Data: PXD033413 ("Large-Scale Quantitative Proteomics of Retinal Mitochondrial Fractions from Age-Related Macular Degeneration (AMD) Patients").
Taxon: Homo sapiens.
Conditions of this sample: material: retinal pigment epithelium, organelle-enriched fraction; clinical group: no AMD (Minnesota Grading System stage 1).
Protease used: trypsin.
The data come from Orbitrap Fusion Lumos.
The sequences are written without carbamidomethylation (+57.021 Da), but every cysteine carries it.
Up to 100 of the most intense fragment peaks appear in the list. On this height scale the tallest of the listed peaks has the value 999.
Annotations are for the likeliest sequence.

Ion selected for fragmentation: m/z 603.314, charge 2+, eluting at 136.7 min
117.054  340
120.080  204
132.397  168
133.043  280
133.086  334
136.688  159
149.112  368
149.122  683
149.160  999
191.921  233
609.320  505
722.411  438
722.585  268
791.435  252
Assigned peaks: {"Imm-C(cam)": 133.043, "y5": 609.320, "y6": 722.411}
Candidates:
1) (pyro)-QVLCLYDLAK - low, 60%
Neutral mass: 1204.613 Da